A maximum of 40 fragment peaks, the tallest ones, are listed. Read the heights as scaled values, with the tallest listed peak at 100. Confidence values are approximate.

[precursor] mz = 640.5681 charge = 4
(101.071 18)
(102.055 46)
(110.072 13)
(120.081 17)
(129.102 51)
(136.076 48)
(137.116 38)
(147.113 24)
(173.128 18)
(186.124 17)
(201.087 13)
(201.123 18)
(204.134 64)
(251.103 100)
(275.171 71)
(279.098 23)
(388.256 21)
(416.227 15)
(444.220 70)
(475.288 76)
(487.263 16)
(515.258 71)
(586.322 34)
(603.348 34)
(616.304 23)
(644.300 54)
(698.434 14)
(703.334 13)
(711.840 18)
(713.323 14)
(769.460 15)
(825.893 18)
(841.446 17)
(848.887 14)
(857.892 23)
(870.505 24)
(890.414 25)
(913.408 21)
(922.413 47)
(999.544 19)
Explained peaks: y5 (475.288) | b5 (515.258) | y3 (275.171) | b4 (444.220) | y2 (204.134) | b6 (644.300) | y1-H2O (129.102) | imm. Y (136.076) | b15²⁺ (922.413) | imm. E (102.055) | y6-NH3 (586.322) | y6 (603.348) | y1 (147.113) | a6 (616.304) | b14²⁺ (857.892) | b15-H2O²⁺ (913.408) | imm. Q (101.071) | int VT-CO (173.128) | int VT (201.123) | b12²⁺ (711.840) | y2-H2O (186.124) | a5 (487.263) | a4 (416.227) | b14-H2O²⁺ (848.887) | int AE (201.087)
Peptide: SRAEAEAWYQ[Deamidated]TKYEELQVTAGK, probability 0.98
PTMs: deamidation on Q10
Molecular formula: C113H171N29O39
Calculated monoisotopic mass: 2558.2289 Da
Precursor mass error: +5.6 ppm
Explained intensity: 71%
Order not shown by the fragments: S1-E4, A7-K12, Y13-E14, V18-T19

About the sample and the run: The sample was prepared from Homo sapiens. Protease used: trypsin. Fragmented by HCD.